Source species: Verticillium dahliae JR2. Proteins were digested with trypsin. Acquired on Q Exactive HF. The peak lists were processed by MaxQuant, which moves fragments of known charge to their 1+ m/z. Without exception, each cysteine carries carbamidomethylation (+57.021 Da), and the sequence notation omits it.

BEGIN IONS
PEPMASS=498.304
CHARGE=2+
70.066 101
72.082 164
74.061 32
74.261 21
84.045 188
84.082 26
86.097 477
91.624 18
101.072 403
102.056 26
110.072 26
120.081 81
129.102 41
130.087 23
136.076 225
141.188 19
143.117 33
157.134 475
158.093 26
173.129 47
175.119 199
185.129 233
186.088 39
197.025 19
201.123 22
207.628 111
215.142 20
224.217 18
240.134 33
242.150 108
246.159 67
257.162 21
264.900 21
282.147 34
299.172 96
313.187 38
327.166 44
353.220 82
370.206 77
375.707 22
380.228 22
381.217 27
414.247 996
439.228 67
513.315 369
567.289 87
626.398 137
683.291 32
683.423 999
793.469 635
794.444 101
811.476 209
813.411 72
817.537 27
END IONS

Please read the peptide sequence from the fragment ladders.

The 2+ precursor at m/z 498.304 corresponds to a neutral mass of 994.593 Da.

y series from the C-terminal end, starting value H2O + H+ (19.018):
y1 175.119: +156.101 = R
y2 246.159: +71.040 = A
y4 414.247: +168.088 = tentatively A + P, order unknown
y5 513.315: +99.068 = V
y6 626.398: +113.083 = L/I
y7 683.423: +57.025 = G
y8 811.476: +128.053 = Q
Remainder from the last y ion to MH+: 184.12 = tentatively A + L/I, order unknown

b series | from N-terminus | start H+ (1.007):
b2 185.129: +184.122 = tentatively A + L/I, order unknown
b3 313.187: +128.058 = Q
b4 370.206: +57.019 = G

Sequence with mass gaps: <gap 184.122>QGLV<gap 168.088>AR. L = Leu or Ile.

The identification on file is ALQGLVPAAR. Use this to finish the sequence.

The gap of 184.122 is AL, calculated 184.121.
The gap of 168.088 is PA, calculated 168.090.
Whole peptide: calculated 994.592 Da, measured 994.593.

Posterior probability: 99%
Ion assignments: 70.066 (imm P) | 72.082 (imm V) | 84.045 (imm Q-NH3) | 86.097 (imm L/I) | 101.072 (imm Q) | 157.134 (a2) | 158.093 (y1-NH3) | 175.119 (y1) | 185.129 (b2) | 186.088 (internal QG) | 240.134 (internal PAA) | 242.150 (internal LQ) | 246.159 (y2) | 257.162 (y5^2) | 299.172 (internal LQG) | 313.187 (b3) | 370.206 (b4) | 414.247 (y4) | 513.315 (y5) | 626.398 (y6) | 683.423 (y7) | 794.444 (y8-NH3) | 811.476 (y8)